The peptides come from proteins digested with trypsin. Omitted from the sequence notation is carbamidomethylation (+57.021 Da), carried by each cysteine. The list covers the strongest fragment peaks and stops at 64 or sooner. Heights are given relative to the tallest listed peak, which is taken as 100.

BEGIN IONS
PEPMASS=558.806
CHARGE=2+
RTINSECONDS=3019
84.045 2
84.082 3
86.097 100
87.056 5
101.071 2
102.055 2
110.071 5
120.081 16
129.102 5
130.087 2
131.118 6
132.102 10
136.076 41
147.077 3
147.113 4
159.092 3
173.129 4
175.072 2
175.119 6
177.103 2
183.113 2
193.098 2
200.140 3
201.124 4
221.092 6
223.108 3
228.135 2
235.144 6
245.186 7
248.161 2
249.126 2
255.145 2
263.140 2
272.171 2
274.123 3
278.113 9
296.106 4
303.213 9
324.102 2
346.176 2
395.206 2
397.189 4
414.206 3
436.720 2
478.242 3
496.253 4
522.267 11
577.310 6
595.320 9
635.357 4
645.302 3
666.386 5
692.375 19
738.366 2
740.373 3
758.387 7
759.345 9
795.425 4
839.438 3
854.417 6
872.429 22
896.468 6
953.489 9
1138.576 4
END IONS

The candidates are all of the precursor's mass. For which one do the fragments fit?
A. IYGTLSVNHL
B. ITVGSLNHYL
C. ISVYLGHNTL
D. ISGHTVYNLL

Chosen: D (ISGHTVYNLL). Matching b and y ions: 1 for A, 1 for B, 2 for C and 9 for D.

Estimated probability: 99%
What each peak is: 86.097 [L/I immonium], 87.056 [N immonium], 110.071 [H immonium], 132.102 [y1], 136.076 [Y immonium], 173.129 [a2], 183.113 [b2-H2O], 200.140 [internal NL-CO], 201.124 [b2], 228.135 [internal NL], 235.144 [internal VY-CO], 245.186 [y2], 263.140 [internal VY], 278.113 [internal YN], 395.206 [b4], 436.720 [b8++], 478.242 [b5-H2O], 496.253 [b5], 577.310 [b6-H2O], 595.320 [b6], 740.373 [b7-H2O], 758.387 [b7], 854.417 [b8-H2O], 872.429 [b8]